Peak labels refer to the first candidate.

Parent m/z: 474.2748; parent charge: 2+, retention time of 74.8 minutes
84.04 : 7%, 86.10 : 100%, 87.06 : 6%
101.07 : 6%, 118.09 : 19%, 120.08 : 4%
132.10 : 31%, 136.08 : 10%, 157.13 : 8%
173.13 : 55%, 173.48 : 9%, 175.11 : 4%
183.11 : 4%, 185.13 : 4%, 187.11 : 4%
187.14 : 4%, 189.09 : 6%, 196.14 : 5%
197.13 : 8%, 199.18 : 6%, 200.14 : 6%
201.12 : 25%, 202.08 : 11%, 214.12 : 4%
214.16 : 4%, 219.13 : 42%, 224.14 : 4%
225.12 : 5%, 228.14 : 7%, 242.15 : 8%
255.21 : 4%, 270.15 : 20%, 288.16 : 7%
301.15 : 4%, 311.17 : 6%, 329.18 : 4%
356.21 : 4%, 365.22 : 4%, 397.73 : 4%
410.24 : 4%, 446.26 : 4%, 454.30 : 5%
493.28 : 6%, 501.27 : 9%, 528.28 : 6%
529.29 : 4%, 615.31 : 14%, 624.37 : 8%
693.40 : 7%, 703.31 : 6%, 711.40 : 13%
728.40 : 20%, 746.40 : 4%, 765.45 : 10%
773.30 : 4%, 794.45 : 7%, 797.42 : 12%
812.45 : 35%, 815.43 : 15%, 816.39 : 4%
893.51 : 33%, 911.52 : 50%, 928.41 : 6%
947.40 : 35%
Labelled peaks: L/I immonium (86.10), y2 (219.13), b8-18 (812.45), y2-18 (201.12), y1 (118.09), b7-18 (711.40), b2 (242.15), b6-18 (624.37), Q-17 immonium (84.04), y3-18 (288.16), a1 (101.07), b3-18 (311.17), b2-17 (225.12), a2 (214.16), b3 (329.18), b5 (529.29), b2-18 (224.14), b4-18 (410.24)
Ranking:
  QLSVTLSTV | 95%
Mods: none | Calculated mass: 946.5335 Da | From protein: Protein lifeguard 1 (GRINA, Q7Z429) | Protein positions: 172-180 | Taxon: Homo sapiens | Residues whose order the peaks leave open: Q1-L2, V4-T5, L6-S7

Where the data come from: Species of origin: Homo sapiens. The sample: run type: fraction series; strain: SK-N-MC expressing HLA-A*02:01; material: cells; health: Ewing sarcoma; treatment: untreated; extract: HLA class I peptides (bb7.2 immunoprecipitation); fraction: 1. The peptides were analyzed without enzymatic digestion. Mass spectrometer: Orbitrap Fusion.